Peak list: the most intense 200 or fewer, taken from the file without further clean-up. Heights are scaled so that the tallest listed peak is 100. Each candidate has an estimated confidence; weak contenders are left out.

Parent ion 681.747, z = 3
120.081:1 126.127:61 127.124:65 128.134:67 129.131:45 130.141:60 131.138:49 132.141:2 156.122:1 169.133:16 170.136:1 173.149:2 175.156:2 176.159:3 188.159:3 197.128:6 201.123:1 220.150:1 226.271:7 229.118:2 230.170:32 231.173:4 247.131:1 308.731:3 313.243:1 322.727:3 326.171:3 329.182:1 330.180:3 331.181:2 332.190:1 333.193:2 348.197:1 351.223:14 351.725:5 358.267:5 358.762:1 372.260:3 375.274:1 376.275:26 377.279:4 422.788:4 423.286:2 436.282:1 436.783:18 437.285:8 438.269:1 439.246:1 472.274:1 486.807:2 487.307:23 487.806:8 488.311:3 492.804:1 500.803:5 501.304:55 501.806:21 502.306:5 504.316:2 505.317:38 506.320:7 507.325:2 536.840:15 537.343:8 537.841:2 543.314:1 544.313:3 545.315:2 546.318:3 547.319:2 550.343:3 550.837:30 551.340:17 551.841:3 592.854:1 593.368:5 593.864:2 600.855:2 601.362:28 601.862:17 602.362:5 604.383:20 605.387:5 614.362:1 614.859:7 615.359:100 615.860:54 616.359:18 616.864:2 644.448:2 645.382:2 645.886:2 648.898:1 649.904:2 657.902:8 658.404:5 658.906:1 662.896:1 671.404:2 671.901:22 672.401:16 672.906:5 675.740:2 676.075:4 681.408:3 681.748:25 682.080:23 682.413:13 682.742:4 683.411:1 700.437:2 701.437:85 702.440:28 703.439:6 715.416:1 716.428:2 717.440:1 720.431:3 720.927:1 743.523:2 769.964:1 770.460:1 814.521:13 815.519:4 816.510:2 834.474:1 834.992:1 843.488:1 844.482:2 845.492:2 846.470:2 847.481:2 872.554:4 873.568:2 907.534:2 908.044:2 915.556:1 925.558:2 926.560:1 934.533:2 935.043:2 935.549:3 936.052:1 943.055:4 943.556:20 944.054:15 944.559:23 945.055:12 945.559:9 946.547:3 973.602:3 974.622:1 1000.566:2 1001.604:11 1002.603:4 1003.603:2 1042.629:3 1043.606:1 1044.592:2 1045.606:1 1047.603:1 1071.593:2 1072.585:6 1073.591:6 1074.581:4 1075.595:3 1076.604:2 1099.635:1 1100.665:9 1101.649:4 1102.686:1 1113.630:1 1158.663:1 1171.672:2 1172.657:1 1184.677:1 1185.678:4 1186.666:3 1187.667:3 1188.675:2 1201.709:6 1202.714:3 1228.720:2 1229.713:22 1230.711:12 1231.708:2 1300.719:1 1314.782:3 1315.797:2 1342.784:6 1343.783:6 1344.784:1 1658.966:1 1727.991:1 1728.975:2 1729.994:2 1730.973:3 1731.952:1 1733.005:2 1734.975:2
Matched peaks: {"376.275": "y1+ +K[TMT6plex]", "505.317": "y2+ +E", "604.383": "y3+ +V", "701.437": "y4+ +P", "351.223": "y4++", "814.521": "y5+ +L", "943.556": "y6+ +E", "1042.629": "y7+ +V", "1171.672": "y8+ +E", "1300.719": "y9+ +E", "644.448": "b2+ +[TMT6plex]-GK[TMT6plex]", "322.727": "b2++", "743.523": "b3+ +V", "372.260": "b3++", "872.554": "b4+ +E", "436.783": "b4++", "1001.604": "b5+ +E", "501.304": "b5++", "1100.665": "b6+ +V", "550.837": "b6++", "1229.713": "b7+ +E", "615.359": "b7++", "1342.784": "b8+ +L", "671.901": "b8++", "720.431": "b9++ +P", "769.964": "b10++ +V", "834.474": "b11++ +E", "358.267": "y1-H2O+", "487.307": "y2-H2O+", "925.558": "y6-H2O+", "662.896": "b8-H2O++", "973.602": "a5+", "1201.709": "a7+", "675.740": "p-H2O+++", "676.075": "p-NH3+++", "681.748": "p+++", "169.133": "int PV-CO", "197.128": "int PV", "201.123": "int VE-CO", "229.118": "int VE", "326.171": "int PVE", "715.416": "int K[TMT6plex]VEE", "230.170": "cleaved tag", "126.127": "reporter ion", "127.124": "reporter ion", "128.134": "reporter ion", "129.131": "reporter ion", "130.141": "reporter ion", "131.138": "reporter ion", "132.141": "reporter ion isotope", "170.136": "int PV-CO isotope", "231.173": "cleaved tag isotope", "351.725": "y4++ isotope", "377.279": "y1+ isotope", "437.285": "b4++ isotope", "488.311": "y2-H2O+ isotope", "501.806": "b5++ isotope", "502.306": "b5++ 2nd isotope", "506.320": "y2+ isotope", "507.325": "y2+ 2nd isotope", "551.340": "b6++ isotope", "551.841": "b6++ 2nd isotope", "605.387": "y3+ isotope", "615.860": "b7++ isotope", "616.359": "b7++ 2nd isotope", "616.864": "b7++ 3rd isotope", "672.401": "b8++ isotope", "672.906": "b8++ 2nd isotope", "682.080": "p+++ isotope", "682.413": "p+++ 2nd isotope", "682.742": "p+++ 3rd isotope", "702.440": "y4+ isotope", "703.439": "y4+ 2nd isotope", "720.927": "b9++ isotope", "770.460": "b10++ isotope", "815.519": "y5+ isotope", "926.560": "y6-H2O+ isotope", "944.559": "y6+ isotope", "945.559": "y6+ 2nd isotope", "1002.603": "b5+ isotope", "1003.603": "b5+ 2nd isotope", "1202.714": "a7+ isotope", "1230.711": "b7+ isotope", "1231.708": "b7+ 2nd isotope", "1343.783": "b8+ isotope", "1344.784": "b8+ 2nd isotope"}
Peptide matches:
* [TMT6plex]-GK[TMT6plex]VEEVELPVEK[TMT6plex]: 0.99
Monoisotopic mass: 2042.2232 Da
Bonds covered: 10 of 11
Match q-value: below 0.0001
Measured neutral mass: 2042.219 Da
Order not shown by the fragments: G1-K2

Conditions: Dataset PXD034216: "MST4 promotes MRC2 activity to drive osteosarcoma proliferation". The sample material stems from Homo sapiens. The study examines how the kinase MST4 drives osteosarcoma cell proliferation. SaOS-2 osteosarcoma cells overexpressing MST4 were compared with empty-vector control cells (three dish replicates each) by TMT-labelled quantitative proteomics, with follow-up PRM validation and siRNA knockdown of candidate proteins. Experimental condition: strain: SaOS-2; material: osteosarcoma cells; tmt mix: MST4 overexpression and empty vector control, three replicates each. Protein cleavage by trypsin. Run on Orbitrap Fusion, fragmented with HCD.